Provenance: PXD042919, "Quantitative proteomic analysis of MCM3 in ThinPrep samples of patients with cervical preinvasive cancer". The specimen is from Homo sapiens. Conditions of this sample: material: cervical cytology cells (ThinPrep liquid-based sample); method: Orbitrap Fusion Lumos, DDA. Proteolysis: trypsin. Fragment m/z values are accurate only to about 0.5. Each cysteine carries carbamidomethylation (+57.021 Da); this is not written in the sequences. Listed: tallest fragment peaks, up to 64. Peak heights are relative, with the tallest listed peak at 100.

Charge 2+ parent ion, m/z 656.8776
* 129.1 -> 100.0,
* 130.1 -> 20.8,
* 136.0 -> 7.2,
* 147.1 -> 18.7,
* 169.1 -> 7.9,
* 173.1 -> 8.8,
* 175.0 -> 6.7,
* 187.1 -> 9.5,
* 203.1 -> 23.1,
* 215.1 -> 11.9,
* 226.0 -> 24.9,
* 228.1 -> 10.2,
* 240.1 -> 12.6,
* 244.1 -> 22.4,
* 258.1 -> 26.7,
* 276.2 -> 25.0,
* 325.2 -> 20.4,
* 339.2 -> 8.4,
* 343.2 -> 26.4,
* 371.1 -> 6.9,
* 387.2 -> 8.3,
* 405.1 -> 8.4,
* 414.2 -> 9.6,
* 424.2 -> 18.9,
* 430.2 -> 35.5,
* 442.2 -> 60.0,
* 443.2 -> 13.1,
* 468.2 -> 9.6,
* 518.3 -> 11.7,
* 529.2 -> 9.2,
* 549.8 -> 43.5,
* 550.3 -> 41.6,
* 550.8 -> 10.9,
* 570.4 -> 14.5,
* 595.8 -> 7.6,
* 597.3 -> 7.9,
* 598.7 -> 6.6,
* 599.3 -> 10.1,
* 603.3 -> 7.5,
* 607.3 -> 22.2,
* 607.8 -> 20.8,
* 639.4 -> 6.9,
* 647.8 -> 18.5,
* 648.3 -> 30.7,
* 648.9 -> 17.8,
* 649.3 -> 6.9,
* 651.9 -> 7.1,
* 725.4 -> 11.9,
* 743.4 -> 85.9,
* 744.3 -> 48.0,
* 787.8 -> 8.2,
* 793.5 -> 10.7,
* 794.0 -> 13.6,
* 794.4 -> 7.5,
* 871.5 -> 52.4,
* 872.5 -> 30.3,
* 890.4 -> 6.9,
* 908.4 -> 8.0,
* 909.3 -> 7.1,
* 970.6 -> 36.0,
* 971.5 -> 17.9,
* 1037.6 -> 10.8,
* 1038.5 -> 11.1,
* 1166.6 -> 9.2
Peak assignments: 147.1 y1; 276.2 y2; 405.1 y3; 518.3 y4; 743.4 y6; 871.5 y7; 970.6 y8; 549.8 y9++; 607.3 y10++; 215.1 b2; 343.2 b3; 442.2 b4; 570.4 b5; 908.4 b8; 1037.6 b9; 1166.6 b10; 129.1 y1-H2O; 258.1 y2-H2O; 387.2 y3-H2O; 325.2 b3-H2O; 424.2 b4-H2O; 890.4 b8-H2O; 187.1 a2; 414.2 a4; 639.4 a6; 648.3 p-H2O++; 443.2 b4 M+1; 744.3 y6 M+1; 872.5 y7 M+1; 971.5 y8 M+1
Possible sequences:
1. VDKVKPQLEEK: confident
Calculated mass: 1311.7398 Da
Backbone bonds with an ion: 9 of 10
Protein match: Cystatin-A (CSTA, P01040)
Species: Homo sapiens
Neutral mass: 1311.741 Da
Specificity: one end was not made by the enzyme
Stretches of unproven order: P6-Q7